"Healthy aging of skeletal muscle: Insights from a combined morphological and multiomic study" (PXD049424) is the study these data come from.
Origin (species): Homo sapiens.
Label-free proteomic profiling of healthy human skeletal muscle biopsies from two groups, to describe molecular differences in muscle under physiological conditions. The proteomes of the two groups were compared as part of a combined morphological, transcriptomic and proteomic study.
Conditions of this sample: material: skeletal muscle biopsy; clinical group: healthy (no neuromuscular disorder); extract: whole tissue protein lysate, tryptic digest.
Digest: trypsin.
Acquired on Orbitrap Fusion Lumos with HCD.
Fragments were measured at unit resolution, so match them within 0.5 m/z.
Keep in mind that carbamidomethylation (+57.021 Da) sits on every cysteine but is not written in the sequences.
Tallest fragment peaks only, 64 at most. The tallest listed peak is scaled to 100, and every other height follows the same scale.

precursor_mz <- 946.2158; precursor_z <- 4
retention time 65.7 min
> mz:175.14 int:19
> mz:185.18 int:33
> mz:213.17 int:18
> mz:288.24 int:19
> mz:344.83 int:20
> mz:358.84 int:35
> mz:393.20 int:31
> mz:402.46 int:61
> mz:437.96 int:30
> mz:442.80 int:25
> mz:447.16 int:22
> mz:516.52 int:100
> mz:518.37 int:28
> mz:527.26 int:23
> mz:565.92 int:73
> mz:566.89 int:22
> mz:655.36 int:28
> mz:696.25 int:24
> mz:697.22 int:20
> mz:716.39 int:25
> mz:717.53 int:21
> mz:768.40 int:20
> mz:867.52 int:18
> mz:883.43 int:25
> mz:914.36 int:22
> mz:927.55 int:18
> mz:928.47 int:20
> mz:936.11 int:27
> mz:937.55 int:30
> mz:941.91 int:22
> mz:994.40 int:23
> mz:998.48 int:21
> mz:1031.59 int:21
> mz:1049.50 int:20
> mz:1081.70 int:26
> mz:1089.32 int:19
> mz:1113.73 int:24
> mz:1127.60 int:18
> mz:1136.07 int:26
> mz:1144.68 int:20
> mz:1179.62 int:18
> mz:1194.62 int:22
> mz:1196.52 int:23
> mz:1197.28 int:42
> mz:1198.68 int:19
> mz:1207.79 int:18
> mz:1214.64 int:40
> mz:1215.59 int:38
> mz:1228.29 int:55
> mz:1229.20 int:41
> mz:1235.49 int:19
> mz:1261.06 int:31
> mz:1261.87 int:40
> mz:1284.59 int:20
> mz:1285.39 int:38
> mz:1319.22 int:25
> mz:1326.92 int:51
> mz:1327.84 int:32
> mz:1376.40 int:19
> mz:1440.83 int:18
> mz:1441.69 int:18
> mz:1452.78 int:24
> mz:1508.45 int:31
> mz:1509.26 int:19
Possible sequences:
  LVRPLHSVEVMETETARFETEISEDDIHANWK [confident, 99%]
Mods: none | Theoretical neutral mass: 3780.8417 Da | Share of listed intensity explained: 54% | Cleavages seen: 18 of 31 | Protein: Titin (TTN, Q8WZ42) | Residues whose order the peaks leave open: L1-V2, R3-H6, T13-E14, T15-E21, N30-K32
Marked peaks: 185.18 (a2 or b3^2+); 213.17 (b2); 358.84 (b6^2+); 402.46 (b7^2+); 447.16 (y3); 516.52 (b9^2+); 518.37 (y4); 565.92 (b10^2+); 655.36 (y5); 696.25 (b12^2+); 716.39 (b6); 768.40 (y6); 883.43 (y7); 941.91 (p-H2O^4+); 998.48 (y8); 1031.59 (b9); 1081.70 (y18^2+); 1089.32 (b28^3+); 1127.60 (y9); 1196.52 (y20^2+ or y10-H2O); 1214.64 (y10); 1215.59 (y10 iso1); 1228.29 (b21^2+); 1261.06 (y21^2+); 1261.87 (b11); 1284.59 (b22^2+); 1319.22 (b23-H2O^2+); 1326.92 (y22^2+); 1376.40 (y23^2+); 1440.83 (y24^2+)